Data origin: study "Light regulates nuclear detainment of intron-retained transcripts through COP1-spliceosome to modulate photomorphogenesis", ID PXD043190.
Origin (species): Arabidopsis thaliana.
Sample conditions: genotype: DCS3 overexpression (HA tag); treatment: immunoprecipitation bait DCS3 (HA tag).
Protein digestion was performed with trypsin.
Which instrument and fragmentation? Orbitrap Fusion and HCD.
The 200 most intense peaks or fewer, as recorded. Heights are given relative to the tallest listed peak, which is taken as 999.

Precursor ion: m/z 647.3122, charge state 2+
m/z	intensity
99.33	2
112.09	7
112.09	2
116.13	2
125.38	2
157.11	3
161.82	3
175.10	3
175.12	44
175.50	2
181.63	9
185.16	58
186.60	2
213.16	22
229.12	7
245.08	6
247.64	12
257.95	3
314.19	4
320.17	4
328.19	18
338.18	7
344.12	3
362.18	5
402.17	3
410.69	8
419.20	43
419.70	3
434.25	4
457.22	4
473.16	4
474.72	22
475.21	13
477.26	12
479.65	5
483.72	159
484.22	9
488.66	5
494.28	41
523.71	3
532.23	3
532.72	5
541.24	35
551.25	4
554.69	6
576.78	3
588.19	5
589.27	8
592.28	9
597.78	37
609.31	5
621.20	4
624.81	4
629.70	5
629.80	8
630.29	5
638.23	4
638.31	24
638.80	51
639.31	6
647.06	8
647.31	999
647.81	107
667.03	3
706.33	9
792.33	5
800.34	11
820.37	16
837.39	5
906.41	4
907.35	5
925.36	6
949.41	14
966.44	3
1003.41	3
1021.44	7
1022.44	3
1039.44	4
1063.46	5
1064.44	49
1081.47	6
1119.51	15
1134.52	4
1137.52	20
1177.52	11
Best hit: VLDENNDYRR (0.99)
Theoretical neutral mass: 1292.6109 Da; Share of listed intensity explained: 91%; Backbone bonds with an ion: 8 of 9; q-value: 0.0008; Species: Arabidopsis thaliana; Residues the ladder does not order: Y8-R9
Peak labels: 647.31 p(2+) | 483.72 y7(2+) | 647.81 p(2+) 13C | 185.16 a2 | 638.80 p-NH3(2+) | 1064.44 y8-NH3 | 175.12 y1 | 419.20 y6(2+) | 494.28 y3 | 597.78 y9(2+) | 541.24 y8(2+) | 638.31 p-H2O(2+) | 213.16 b2 | 474.72 y7-H2O(2+) | 328.19 b3 | 820.37 y6-NH3 | 1119.51 b9 | 949.41 y7-NH3 | 475.21 y7-NH3(2+) | 477.26 y3-NH3 | 1177.52 y9-NH3 | 800.34 b7 | 706.33 y5-NH3 | 592.28 y4-NH3 | 484.22 y7(2+) 13C | 410.69 y6-NH3(2+) | 589.27 y9-NH3(2+) | 112.09 imm R-NH3 | 229.12 int LD | 1081.47 y8 | 639.31 p-NH3(2+) 13C | 245.08 int DE | 609.31 y4 | 1063.46 y8-H2O | 362.18 y5(2+) | 837.39 y6 | 532.72 y8-NH3(2+) | 314.19 y2-NH3 | 473.16 int DENN | 457.22 b4 | 320.17 int YR | 551.25 b9-H2O(2+) | 966.44 y7 | 344.12 int NND | 532.23 y8-H2O(2+) | 419.70 y6(2+) 13C | 157.11 y1-H2O